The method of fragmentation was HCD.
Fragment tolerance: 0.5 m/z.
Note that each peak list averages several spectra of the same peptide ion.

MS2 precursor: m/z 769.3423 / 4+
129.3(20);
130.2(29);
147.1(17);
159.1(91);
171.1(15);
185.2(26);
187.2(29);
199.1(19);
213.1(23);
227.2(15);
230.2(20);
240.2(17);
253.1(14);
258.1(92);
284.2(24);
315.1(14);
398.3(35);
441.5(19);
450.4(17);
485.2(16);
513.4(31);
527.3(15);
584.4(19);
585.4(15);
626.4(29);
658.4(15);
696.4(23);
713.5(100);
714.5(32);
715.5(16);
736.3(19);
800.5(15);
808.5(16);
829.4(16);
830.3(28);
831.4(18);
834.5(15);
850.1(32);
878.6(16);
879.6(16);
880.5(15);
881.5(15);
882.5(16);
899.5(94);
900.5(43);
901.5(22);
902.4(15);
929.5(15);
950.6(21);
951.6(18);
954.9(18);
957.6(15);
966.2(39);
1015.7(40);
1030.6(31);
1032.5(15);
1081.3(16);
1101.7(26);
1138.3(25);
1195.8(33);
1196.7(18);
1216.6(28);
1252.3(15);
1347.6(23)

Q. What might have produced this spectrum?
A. SGILGEQDNMVTMHDVMDAMWSLDNHK - confident

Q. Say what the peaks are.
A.
- 147.1: y(1)
- 284.2: y(2)
- 398.3: y(3)
- 513.4: y(4)
- 626.4: y(5)
- 713.5: y(6)
- 899.5: y(7)
- 450.4: y(7)^2+
- 1030.6: y(8)
- 1101.7: y(9)
- 1216.6: y(10)
- 1347.6: y(11)
- 850.1: y(14)^2+
- 966.2: y(16)^2+
- 1015.7: y(17)^2+
- 1081.3: y(18)^2+
- 1138.3: y(19)^2+
- 1195.8: y(20)^2+
- 258.1: b(3)
- 800.5: b(8)
- 130.2: y(1)-NH3
- 696.4: y(6)-NH3
- 881.5: y(7)-H2O
- 882.5: y(7)-NH3
- 240.2: b(3)-H2O
- 230.2: a(3)
- 159.1: Imm-W
- 714.5: y(6) isotope
- 900.5: y(7) isotope

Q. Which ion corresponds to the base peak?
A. At m/z 713.5: y(6), corresponding to the last 6 residues (SLDNHK), charge 1+.